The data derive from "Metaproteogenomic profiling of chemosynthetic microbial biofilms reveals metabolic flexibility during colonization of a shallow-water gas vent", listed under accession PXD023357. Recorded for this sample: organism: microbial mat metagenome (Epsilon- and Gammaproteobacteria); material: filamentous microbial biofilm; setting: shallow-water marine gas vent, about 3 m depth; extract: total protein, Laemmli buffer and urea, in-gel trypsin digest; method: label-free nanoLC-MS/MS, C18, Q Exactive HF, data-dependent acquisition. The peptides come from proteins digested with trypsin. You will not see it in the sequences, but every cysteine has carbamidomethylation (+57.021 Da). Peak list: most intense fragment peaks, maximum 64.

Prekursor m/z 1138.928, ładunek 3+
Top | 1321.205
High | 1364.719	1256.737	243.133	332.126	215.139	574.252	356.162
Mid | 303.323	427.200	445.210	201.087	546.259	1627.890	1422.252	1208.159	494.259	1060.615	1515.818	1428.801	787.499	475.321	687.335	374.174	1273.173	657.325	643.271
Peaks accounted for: y4 = 475.321, y8 = 787.499, y11 = 1060.615, y13 = 1256.737, y25^2 = 1208.159, y27^2 = 1321.205, y28^2 = 1364.719, b2 = 243.133, b3 = 374.174, b4 = 445.210, b5 = 574.252, b6 = 687.335, b3-H2O = 356.162, b4-H2O = 427.200, a2 = 215.139, a5 = 546.259, int(AE) = 201.087, int(MAE) = 332.126, int(PEGPI) = 494.259, int(PEGPIY) = 657.325
Putative peptide: EIMAELSPEGPIYQAGTLSGNPVAMAAGLASLKK
ID confidence: strong
Other possibilities: nothing close
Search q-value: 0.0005 | Order not fixed by the main ion series: E1-I2, P8-E9, G10-N21, P22-V23, A24-A26, A27-A30, S31-K34